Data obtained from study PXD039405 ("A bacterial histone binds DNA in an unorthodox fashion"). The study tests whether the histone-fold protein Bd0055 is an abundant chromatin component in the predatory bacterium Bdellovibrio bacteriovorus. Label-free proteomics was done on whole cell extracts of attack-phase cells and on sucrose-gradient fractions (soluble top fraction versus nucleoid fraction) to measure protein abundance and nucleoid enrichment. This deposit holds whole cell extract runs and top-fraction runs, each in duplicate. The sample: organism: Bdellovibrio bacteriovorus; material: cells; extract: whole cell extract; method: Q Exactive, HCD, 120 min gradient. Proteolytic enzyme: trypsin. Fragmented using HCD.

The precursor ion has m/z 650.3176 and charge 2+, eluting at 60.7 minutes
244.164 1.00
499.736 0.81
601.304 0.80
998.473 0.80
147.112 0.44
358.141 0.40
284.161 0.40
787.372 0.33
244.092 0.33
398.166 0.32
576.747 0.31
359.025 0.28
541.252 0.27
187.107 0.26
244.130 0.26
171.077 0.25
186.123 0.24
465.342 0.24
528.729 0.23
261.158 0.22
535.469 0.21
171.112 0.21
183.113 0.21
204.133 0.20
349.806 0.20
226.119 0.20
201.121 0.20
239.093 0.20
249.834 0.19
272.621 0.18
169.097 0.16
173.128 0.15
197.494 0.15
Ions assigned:
y1 +K	147.112
y2 +P	244.164
y5 +PME	601.304
y7 +GE	787.372
y9 +PN	998.473
y9^2	499.736
b2 +IS	201.121
y10-H2O^2	541.252
b2-H2O	183.113
b3-H2O	284.161
a2	173.128
internal-PNGE	398.166
First choice: ISTPNGEPMEPK (confidence 0.99)
Elemental formula: C55H90N14O20S; Matched intensity: 54%; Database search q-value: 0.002; Organism: Bdellovibrio bacteriovorus; Residues whose order the peaks leave open: I1-S2, P4-N5, G6-E7, P8-E10